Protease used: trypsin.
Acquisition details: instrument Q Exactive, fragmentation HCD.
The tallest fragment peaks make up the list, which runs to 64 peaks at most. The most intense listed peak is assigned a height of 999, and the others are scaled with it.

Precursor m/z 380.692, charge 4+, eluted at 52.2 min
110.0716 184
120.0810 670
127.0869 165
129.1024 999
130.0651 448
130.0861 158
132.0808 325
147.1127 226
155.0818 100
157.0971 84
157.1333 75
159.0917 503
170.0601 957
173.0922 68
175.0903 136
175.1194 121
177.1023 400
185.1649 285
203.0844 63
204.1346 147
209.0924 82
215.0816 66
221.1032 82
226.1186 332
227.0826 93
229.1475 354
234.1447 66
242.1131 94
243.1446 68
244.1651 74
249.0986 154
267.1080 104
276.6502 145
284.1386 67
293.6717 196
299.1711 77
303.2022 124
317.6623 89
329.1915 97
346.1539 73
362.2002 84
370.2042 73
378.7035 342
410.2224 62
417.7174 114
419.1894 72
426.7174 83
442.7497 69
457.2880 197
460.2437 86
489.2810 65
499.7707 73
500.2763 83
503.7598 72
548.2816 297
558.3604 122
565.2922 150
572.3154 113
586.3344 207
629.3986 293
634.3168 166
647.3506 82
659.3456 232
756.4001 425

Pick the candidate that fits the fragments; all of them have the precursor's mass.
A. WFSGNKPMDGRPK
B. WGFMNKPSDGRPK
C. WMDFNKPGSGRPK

Result: B, WGFMNKPSDGRPK. b and y ions with a match: 5 for A, 11 for B and 4 for C.

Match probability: 0.99
Peaks accounted for: y1 at 147.1127 | y2 at 244.1651 | y4 at 457.2880 | y4²⁺ at 229.1475 | y5 at 572.3154 | y6 at 659.3456 | y7 at 756.4001 | y7²⁺ at 378.7035 | y8²⁺ at 442.7497 | y9²⁺ at 499.7707 | y10²⁺ at 565.2922 | y1-H2O at 129.1024 | y1-NH3 at 130.0861 | imm. F at 120.0810 | imm. W at 159.0917 | y9²⁺ M+1 at 500.2763